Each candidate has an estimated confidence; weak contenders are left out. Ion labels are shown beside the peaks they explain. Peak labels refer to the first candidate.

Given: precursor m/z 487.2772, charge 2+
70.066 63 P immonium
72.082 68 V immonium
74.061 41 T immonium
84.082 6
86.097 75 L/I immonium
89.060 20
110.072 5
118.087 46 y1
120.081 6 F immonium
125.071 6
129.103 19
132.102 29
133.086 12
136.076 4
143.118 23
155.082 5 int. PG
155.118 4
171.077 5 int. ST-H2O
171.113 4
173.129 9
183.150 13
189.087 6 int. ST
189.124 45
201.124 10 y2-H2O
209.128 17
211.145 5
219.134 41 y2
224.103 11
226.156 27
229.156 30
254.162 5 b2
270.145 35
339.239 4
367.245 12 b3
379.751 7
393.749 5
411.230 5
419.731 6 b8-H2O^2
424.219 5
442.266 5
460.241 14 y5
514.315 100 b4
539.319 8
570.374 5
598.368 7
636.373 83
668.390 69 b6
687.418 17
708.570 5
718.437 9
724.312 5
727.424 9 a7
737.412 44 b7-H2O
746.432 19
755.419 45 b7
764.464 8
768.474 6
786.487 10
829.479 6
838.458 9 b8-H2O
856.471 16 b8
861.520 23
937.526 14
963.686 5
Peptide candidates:
* RPLFPGSTV [confident]
Mods: none
Molecular formula: C45H72N12O12
Calculated mass: 972.5393 Da
Precursor error: +0.6 ppm
Precursor neutral mass: 972.540 Da
Apparently also in the isolation window: LPKPPPGVGL, 2+, precursor 487.81. Ions: y1 132.102, y2 189.124, b2 211.145, b3 339.239, y5 442.266, y6 539.319, y7 636.373, b7 687.418, y8 764.464, b8 786.487, y9 861.520

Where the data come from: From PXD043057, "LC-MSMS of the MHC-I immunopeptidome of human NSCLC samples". The biological material was derived from Homo sapiens. These are peptides measured without any protease digest. Acquisition was done on orbitrap.